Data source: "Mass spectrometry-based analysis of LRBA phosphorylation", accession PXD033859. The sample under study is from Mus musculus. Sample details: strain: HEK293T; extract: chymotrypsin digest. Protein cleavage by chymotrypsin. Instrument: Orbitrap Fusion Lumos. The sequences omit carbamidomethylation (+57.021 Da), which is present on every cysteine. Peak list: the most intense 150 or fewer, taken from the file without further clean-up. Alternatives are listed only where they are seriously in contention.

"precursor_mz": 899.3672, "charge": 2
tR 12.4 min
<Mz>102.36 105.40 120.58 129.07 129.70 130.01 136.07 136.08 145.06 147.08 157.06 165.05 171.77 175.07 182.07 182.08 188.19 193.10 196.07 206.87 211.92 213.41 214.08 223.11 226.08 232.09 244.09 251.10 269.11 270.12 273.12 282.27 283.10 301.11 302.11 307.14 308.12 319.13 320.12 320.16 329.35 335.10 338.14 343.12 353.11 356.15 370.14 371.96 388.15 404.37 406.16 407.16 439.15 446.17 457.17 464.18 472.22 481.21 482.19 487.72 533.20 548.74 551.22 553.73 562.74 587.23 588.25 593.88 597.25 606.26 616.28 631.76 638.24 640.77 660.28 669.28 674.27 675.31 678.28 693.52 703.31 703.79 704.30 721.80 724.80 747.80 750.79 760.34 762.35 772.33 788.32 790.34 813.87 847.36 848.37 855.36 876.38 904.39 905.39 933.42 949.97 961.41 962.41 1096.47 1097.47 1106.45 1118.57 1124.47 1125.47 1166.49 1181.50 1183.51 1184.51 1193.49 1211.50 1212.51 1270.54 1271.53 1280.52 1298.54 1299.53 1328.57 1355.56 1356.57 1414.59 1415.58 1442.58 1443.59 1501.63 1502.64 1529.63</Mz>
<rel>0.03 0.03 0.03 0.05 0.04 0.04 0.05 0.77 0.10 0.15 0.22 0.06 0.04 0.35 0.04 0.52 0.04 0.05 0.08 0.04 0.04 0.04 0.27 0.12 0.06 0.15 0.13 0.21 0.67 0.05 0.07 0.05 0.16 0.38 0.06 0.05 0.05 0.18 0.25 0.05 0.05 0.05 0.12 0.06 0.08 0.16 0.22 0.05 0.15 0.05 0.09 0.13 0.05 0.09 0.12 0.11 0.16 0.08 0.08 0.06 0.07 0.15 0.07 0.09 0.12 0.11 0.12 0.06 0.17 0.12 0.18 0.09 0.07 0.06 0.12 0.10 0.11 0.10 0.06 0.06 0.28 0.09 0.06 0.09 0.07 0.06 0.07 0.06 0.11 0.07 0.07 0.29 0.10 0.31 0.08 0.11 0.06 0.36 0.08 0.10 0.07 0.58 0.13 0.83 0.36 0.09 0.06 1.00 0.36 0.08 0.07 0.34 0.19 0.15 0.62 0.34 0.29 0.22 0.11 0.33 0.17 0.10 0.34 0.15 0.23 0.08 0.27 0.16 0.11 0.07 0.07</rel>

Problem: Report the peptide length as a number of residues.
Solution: It contains 21 residues.

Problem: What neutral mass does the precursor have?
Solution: Take the m/z, subtract 1.00728, multiply what remains by 2, and you get 1796.720 Da.

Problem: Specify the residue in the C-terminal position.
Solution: Y (tyrosine).

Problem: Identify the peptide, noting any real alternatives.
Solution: GGSGGRGSSSGGGYSSGSSSY
Assignment confidence: almost certain
Also possible: none close

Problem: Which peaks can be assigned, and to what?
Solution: 182.08 is y1 +Y | 269.11 is y2 +S | 356.15 is y3 +S | 587.23 is y6 +SGS | 674.27 is y7 +S | 472.22 is b6 | 616.28 is b8 +GS | 703.31 is b9 +S | 790.34 is b10 +S | 847.36 is b11 +G | 904.39 is b12 +G | 961.41 is b13 +G | 481.21 is b13 2+ | 1124.47 is b14 +Y | 562.74 is b14 2+ | 1211.50 is b15 +S | 606.26 is b15 2+ | 1298.54 is b16 +S | 1355.56 is b17 +G | 678.28 is b17 2+ | 1442.58 is b18 +S | 721.80 is b18 2+ | 1529.63 is b19 +S | 251.10 is y2-H2O | 338.14 is y3-H2O | 482.19 is y5-H2O | 772.33 is b10-H2O | 1106.45 is b14-H2O | 553.73 is b14-H2O 2+ | 1193.49 is b15-H2O | 597.25 is b15-H2O 2+ | 1280.52 is b16-H2O | 640.77 is b16-H2O 2+ | 669.28 is b17-H2O 2+ | 762.35 is a10 | 1096.47 is a14 | 1183.51 is a15 | 1270.54 is a16 | 1414.59 is a18 | 1501.63 is a19 | 145.06 is int. GS | 147.08 is int. SS-CO | 157.06 is int. SS-H2O | 175.07 is int. SS | 214.08 is int. GSS-H2O | 232.09 is int. GSS | 319.13 is int. GSSS | 136.08 is imm(Y) | 270.12 is y2 iso1 | 848.37 is b11 iso1 | 905.39 is b12 iso1 | 962.41 is b13 iso1 | 1097.47 is a14 iso1 | 1125.47 is b14 iso1 | 1184.51 is a15 iso1 | 1212.51 is b15 iso1 | 1356.57 is b17 iso1 | 1415.58 is a18 iso1 | 1443.59 is b18 iso1 | 1502.64 is a19 iso1

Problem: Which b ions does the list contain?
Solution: b6, b8, b9, b10, b11, b12, b13, b14, b15, b16, b17, b18 and b19.